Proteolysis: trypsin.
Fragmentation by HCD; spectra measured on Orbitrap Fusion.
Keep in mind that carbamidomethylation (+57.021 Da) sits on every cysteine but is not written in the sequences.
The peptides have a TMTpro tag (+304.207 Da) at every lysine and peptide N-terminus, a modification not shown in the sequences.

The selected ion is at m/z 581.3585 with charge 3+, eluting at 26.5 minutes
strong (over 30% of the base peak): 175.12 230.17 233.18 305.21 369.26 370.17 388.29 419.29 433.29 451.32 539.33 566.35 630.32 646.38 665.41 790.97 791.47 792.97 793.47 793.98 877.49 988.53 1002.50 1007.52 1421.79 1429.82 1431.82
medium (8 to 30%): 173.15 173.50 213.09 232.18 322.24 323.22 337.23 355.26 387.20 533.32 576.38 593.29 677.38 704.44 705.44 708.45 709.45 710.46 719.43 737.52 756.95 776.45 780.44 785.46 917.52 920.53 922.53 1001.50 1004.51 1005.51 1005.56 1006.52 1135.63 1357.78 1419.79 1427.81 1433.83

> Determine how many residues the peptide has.
Its length is 7 residues.

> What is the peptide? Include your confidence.
* KQPDVDK: 0.99

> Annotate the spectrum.
* 451.32 = y1
* 566.35 = y2
* 665.41 = y3
* 780.44 = y4
* 877.49 = y5
* 1005.56 = y6
* 737.52 = b1
* 369.26 = b1 2+
* 433.29 = b2 2+
* 539.33 = b4 2+
* 646.38 = b6 2+
* 988.53 = y6-NH3
* 305.21 = cleaved tag

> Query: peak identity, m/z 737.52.
For m/z 737.52, the assignment is b1: the first residue (K), charge 1+.

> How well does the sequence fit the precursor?
Error in ppm: -1.1 (calculated m/z 581.3591).